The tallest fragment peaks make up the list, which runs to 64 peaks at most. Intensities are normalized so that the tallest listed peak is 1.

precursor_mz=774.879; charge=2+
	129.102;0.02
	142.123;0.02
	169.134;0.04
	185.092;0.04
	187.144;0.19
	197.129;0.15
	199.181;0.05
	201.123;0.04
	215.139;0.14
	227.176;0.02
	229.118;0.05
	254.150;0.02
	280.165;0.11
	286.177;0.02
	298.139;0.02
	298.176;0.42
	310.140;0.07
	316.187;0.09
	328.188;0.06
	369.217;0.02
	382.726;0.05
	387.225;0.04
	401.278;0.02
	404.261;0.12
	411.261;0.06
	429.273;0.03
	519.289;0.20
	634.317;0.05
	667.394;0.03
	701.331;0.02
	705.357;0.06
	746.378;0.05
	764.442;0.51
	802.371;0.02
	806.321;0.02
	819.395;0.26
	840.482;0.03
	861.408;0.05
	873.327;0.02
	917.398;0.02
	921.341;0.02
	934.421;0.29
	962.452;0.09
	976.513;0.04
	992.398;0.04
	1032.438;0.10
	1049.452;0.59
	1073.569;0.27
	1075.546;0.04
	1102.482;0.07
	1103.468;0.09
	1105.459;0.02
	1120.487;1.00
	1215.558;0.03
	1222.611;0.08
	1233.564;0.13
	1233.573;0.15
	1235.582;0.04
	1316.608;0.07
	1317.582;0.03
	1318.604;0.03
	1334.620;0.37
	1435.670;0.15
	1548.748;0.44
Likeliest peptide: LTTLADDNADDRTK, secure
Monoisotopic mass: 1547.7427 Da | Share of listed intensity explained: 70% | Backbone bonds with an ion: 11 of 13 | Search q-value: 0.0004 | Observed mass: 1547.743 Da | Cleavage: one end was not made by the enzyme | Stretches of unproven order: R12-K14
Fragment matches:
  129.102 y1-H2O
  187.144 a2
  197.129 b2-H2O
  215.139 b2
  286.177 int(TLA)
  298.176 b3-H2O
  316.187 b3
  387.225 int(TTLA)
  401.278 a4
  404.261 y3
  411.261 b4-H2O
  429.273 b4
  519.289 y4
  634.317 y5
  705.357 y6
  802.371 y7-NH3
  819.395 y7
  917.398 y8-NH3
  934.421 y8
  1049.452 y9
  1102.482 y10-H2O
  1103.468 y10-NH3
  1120.487 y10
  1215.558 y11-H2O
  1233.573 y11
  1316.608 y12-H2O
  1317.582 y12-NH3
  1334.620 y12
  1435.670 y13
  1548.748 prec

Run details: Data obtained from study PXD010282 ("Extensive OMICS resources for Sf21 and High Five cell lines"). Species listed for the study: Spodoptera frugiperda and Trichoplusia ni. Conditions of this sample: strain: High Five; material: cells; extract: tryptic peptides, high pH reversed-phase prefractionated; method: MaxQuant Andromeda peak list, HCD FTMS. Peptides were produced with trypsin as the protease. Peaks come from MaxQuant's processed lists, in which most multiply charged fragments are given as 1+.